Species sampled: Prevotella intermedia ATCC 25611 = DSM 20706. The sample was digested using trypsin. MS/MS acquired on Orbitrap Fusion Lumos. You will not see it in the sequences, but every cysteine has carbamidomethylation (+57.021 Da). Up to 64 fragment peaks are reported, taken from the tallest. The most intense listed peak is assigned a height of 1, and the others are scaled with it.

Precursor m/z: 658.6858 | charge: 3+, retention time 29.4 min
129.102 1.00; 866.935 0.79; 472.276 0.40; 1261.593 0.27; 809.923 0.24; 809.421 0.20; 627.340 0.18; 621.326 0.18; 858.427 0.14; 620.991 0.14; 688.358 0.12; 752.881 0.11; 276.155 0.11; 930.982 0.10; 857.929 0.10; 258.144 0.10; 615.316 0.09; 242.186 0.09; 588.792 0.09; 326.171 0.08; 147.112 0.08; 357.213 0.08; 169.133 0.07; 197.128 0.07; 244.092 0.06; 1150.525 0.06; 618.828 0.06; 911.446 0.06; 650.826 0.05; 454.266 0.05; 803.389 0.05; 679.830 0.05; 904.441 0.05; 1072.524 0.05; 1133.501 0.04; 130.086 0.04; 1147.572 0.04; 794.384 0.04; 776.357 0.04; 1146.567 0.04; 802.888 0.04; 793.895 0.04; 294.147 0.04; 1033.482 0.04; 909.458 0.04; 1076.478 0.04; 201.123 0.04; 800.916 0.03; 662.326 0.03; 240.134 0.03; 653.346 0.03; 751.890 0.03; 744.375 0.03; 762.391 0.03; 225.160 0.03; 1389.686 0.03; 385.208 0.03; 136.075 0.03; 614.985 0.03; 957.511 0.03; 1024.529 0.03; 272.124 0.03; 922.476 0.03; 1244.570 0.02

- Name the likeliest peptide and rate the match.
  {"LKDLEFRDNWGKPVEK": "almost certain, 99%"}

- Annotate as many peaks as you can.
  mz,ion
129.102,y1-H2O
130.086,y1-NH3
147.112,y1
169.133,PV-CO internal
197.128,PV internal
225.160,b2-NH3
242.186,b2
258.144,y2-H2O
276.155,y2
326.171,PVE internal
357.213,b3
454.266,y4-H2O
472.276,y4
620.991,y15^3
621.326,y15^3 M+1
688.358,y11^2
751.890,b12^2
752.881,y12^2
800.916,y13-NH3^2
809.421,y13^2
809.923,y13^2 M+1
857.929,y14-H2O^2
858.427,y14-NH3^2
866.935,y14^2
922.476,y15-NH3^2
930.982,y15^2
957.511,y8